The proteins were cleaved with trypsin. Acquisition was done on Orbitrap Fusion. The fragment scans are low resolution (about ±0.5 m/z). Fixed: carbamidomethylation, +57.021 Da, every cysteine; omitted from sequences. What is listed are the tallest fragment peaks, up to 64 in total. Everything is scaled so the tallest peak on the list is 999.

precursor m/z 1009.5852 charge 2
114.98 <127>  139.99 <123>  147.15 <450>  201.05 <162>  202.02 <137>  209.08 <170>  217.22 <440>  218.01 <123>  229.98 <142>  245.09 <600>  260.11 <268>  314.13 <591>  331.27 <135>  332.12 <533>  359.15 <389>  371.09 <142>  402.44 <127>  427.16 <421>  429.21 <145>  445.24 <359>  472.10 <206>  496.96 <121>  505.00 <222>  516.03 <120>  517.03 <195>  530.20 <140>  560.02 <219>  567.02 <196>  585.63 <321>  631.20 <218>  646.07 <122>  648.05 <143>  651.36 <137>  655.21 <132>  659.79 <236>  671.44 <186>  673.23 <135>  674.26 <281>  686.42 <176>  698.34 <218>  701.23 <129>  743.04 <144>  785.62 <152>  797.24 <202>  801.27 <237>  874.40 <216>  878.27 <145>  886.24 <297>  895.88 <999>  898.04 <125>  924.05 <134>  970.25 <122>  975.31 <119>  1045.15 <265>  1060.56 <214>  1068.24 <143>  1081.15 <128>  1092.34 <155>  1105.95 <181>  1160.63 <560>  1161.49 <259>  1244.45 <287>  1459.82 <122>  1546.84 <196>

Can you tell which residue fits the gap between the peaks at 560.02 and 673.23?
For a gap of 113.21, the match is leucine or isoleucine (L/I), with residue mass 113.08.

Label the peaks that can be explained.
147.15 (y1), 260.11 (y2), 359.15 (y3), 472.10 (y4), 585.63 (y5), 698.34 (y6), 530.20 (y9^2), 1160.63 (y10), 895.88 (y16^2), 560.02 (b5), 673.23 (b6), 1546.84 (b14), 655.21 (b6-18), 201.05 (a2), 445.24 (a4), 1161.49 (y10 iso1)

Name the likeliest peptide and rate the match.
DIPFSIANTFDVLLLVIK
Estimated probability: 99%

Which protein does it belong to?
Integrator complex subunit 1 (IntS1, Q9W1C5, Drosophila melanogaster), residues 644 to 661.

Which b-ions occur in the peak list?
b5, b6 and b14.